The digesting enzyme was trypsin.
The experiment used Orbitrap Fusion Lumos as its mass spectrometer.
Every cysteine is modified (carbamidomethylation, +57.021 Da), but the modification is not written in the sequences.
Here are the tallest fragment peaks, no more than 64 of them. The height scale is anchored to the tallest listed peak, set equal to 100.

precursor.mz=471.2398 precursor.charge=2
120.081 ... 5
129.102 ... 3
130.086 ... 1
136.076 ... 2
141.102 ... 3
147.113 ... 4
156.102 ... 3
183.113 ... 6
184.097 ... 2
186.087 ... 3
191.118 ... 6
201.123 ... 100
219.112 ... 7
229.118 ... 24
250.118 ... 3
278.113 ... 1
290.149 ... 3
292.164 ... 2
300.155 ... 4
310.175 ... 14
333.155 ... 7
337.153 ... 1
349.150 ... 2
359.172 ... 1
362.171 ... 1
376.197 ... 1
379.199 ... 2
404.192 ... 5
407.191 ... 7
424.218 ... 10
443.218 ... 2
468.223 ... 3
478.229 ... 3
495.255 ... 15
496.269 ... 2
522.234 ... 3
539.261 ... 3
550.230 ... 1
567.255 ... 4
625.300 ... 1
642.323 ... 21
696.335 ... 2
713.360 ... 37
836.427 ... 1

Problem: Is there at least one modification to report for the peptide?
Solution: Nope.

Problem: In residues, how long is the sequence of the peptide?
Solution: 8 amino acid residues.

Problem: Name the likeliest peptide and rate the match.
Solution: DLAFANYK, probability 0.99

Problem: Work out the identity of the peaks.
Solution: 201.12 -> a2, 713.36 -> y6, 229.12 -> b2, 642.32 -> y5, 495.26 -> y4, 310.18 -> y2, 424.22 -> y3, 219.11 -> int(AF), 333.16 -> int(FAN), 407.19 -> y3-NH3, 191.12 -> int(AF-CO), 404.19 -> int(AFAN), 120.08 -> imm F, 147.11 -> y1, 300.16 -> b3, 290.15 -> int(AFA), 250.12 -> int(NY-CO), 478.23 -> y4-NH3, 129.10 -> y1-H2O, 186.09 -> int(AN), 696.34 -> y6-NH3, 349.15 -> int(ANY), 136.08 -> imm Y, 292.16 -> y2-H2O, 278.11 -> int(NY), 625.30 -> y5-NH3, 130.09 -> y1-NH3

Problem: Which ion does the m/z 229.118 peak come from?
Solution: At m/z 229.118 the ion is b2, which denotes the first 2 residues (DL), charge 1+.

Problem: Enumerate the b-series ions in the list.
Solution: b2 and b3.